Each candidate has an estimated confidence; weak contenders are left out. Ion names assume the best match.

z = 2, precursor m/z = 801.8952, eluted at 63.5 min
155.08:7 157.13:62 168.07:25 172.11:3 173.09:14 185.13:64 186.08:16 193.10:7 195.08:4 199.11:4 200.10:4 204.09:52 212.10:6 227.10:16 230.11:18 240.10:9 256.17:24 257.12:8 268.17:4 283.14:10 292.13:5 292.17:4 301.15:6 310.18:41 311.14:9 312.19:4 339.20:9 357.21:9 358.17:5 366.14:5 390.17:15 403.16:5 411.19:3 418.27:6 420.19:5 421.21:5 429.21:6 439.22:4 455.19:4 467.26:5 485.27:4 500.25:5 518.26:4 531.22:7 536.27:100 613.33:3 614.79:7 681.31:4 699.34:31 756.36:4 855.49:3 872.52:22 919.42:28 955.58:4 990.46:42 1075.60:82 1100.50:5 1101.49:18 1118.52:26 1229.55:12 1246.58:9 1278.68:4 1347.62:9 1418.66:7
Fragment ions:
- 418.27: y4
- 613.33: b6
- 168.07: oxonium HexNAc-2H2O
- 186.08: oxonium HexNAc-H2O
- 204.09: oxonium HexNAc
- 366.14: oxonium HexHexNAc
- 872.52: Y0
- 1075.60: Y1
- 1278.68: Y2
Top candidate: NLN[Glycan:HexNAc2Hex2]ITGLK (90%)
Modifications: an N-glycan of composition HexNAc2Hex2 on N3
Molecular formula: C66H115N13O32
Theoretical neutral mass: 1601.7771 Da
Intensity explained: 23%
Precursor neutral mass: 1601.776 Da

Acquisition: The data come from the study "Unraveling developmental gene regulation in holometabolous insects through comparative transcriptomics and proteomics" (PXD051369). Species: Bombyx mori. The sample: material: whole animal; time: egg, freshly laid (white); stage: egg. Enzyme: trypsin. Note that the data were acquired on Orbitrap Exploris 480 with HCD fragmentation.